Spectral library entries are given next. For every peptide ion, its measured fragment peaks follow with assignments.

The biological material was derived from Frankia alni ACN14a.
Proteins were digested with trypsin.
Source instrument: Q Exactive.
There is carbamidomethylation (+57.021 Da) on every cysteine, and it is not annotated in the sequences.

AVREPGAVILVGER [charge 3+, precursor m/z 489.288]
-----
110.07 = 24;
115.09 = 7;
129.10 = 17;
131.08 = 11;
136.08 = 10;
147.11 = 11;
158.09 = 8 y1-NH3;
159.08 = 31;
175.12 = 49 y1;
183.15 = 49;
185.09 = 7;
185.17 = 20 VI-CO internal;
197.13 = 12;
199.18 = 14 IL-CO internal;
202.12 = 7;
211.14 = 23;
213.09 = 8;
213.16 = 12 VI internal;
215.14 = 9;
225.10 = 8;
225.12 = 7;
227.18 = 10 IL internal;
234.15 = 20;
274.10 = 31;
311.15 = 17;
327.19 = 7;
333.21 = 7;
341.19 = 13 b7^2;
344.16 = 12 y3-NH3;
348.20 = 7;
352.71 = 61;
361.18 = 58 y3;
366.18 = 7;
375.22 = 16;
376.72 = 10;
384.22 = 42;
390.72 = 13 b8^2;
409.22 = 7;
435.24 = 9;
443.23 = 7 y4-NH3;
456.26 = 6 b4;
460.25 = 93 y4;
480.29 = 8;
494.27 = 55;
524.25 = 6;
543.35 = 21;
573.34 = 95 y5;
607.36 = 25;
610.33 = 8 b6;
621.30 = 22;
630.38 = 26;
645.37 = 7;
653.37 = 21 a7;
681.37 = 87 b7;
686.42 = 54 y6;
704.41 = 81;
736.33 = 7;
752.44 = 36 a8;
767.44 = 28;
780.44 = 100 b8;
819.43 = 9;
865.53 = 14 a9;
893.52 = 32 b9;
1006.61 = 6 b10
-----
Estimated probability: 99%

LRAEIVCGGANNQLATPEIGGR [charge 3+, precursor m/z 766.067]
-----
175.12 = 6 y1;
185.13 = 3 LA internal;
227.10 = 5 PE internal;
229.09 = 4 NN internal;
243.11 = 6 NQ internal;
253.17 = 3 b2-NH3;
275.08 = 4 CGG internal;
289.16 = 13 y3;
314.67 = 13 y6^2;
340.12 = 4;
356.19 = 3 y7-H2O^2;
357.15 = 4;
365.20 = 4 y7^2;
402.25 = 16 y4;
470.27 = 10 b4;
525.20 = 4;
531.29 = 5 y5;
532.28 = 4;
570.80 = 3;
571.29 = 3 b11^2;
574.21 = 3;
583.36 = 17 b5;
611.31 = 4 y6-NH3;
619.80 = 6 b12-NH3^2;
628.34 = 82 y6;
628.81 = 8;
636.82 = 4;
645.36 = 4;
654.43 = 6 a6;
675.32 = 3;
682.43 = 35 b6;
683.83 = 12 b13-NH3^2;
684.33 = 6;
685.23 = 4;
685.36 = 7;
692.34 = 20 b13^2;
717.86 = 3;
726.37 = 4;
729.39 = 50 y7;
740.37 = 6 b14-NH3^2;
748.89 = 4 b14^2;
749.39 = 5 b14^2 isotope;
751.45 = 4;
782.42 = 10 y8-H2O;
800.43 = 100 y8;
814.46 = 3 a7;
842.46 = 16 b7;
872.48 = 5;
895.50 = 5 y9-H2O;
899.48 = 8 b8;
913.51 = 52 y9;
923.49 = 3;
956.50 = 12 b9;
999.54 = 8 a10;
1024.55 = 6 y10-NH3;
1027.54 = 21 b10;
1041.57 = 9 y10;
1129.59 = 5;
1141.58 = 15 b11;
1155.63 = 5;
1156.61 = 3;
1255.62 = 9 b12;
1269.65 = 3 y12;
1383.68 = 6 b13
-----
Estimated probability: 99%

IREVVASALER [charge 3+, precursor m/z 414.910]
-----
86.10 = 58 imm. L/I;
104.05 = 9;
110.07 = 5;
112.09 = 6 imm. R-NH3;
115.09 = 5;
120.08 = 14;
129.07 = 4;
129.10 = 5;
131.08 = 11 AS-CO internal;
143.12 = 85;
157.11 = 3 y1-H2O;
157.13 = 6 AL-CO internal;
158.09 = 8 y1-NH3;
159.08 = 8 AS internal;
171.11 = 15;
175.12 = 50 y1;
185.13 = 4 AL internal;
197.13 = 4;
200.10 = 6;
212.10 = 3;
215.14 = 4;
229.13 = 4;
235.66 = 17;
246.16 = 7;
253.17 = 5 b2-NH3;
271.12 = 16;
283.11 = 5;
285.19 = 6;
287.14 = 4 y2-NH3;
288.15 = 9;
304.16 = 13 y2;
317.19 = 16;
344.98 = 4;
390.74 = 4;
393.21 = 7;
399.24 = 14 b3;
417.25 = 30 y3;
430.28 = 10;
448.23 = 5;
458.26 = 4;
470.31 = 14 a4;
471.25 = 11 y4-NH3;
471.77 = 6;
488.28 = 21 y4;
498.30 = 41 b4;
514.25 = 4;
527.78 = 9;
529.35 = 11;
535.27 = 6;
536.78 = 100;
557.31 = 3 y5-H2O;
559.32 = 6;
569.38 = 12 a5;
575.32 = 33 y5;
597.37 = 27 b5;
628.33 = 8;
640.42 = 6 a6;
643.29 = 5;
646.35 = 21 y6;
668.41 = 12 b6;
684.35 = 4;
737.43 = 5 b7-H2O;
785.41 = 22;
813.39 = 7
-----
Estimated probability: 99%

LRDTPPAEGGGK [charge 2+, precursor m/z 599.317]
-----
84.08 = 34 imm. K-NH3;
110.07 = 10;
129.10 = 80 y1-H2O;
130.09 = 15 y1-NH3;
147.11 = 50 y1;
175.12 = 20;
186.12 = 15 y2-H2O;
204.13 = 60 y2;
215.79 = 34;
253.16 = 16 b2-NH3;
261.16 = 35 y3;
318.18 = 100 y4;
356.38 = 11;
385.22 = 16 b3;
405.73 = 11;
447.22 = 17 y5;
486.27 = 36 b4;
577.30 = 15;
590.31 = 59 precursor-H2O^2;
712.36 = 63 y8;
723.41 = 20 a7;
751.41 = 46 b7;
813.42 = 12 y9;
852.46 = 14 a8;
880.45 = 52 b8;
937.47 = 21 b9;
994.49 = 15 b10;
1051.51 = 37 b11;
1069.52 = 17
-----
Estimated probability: 99%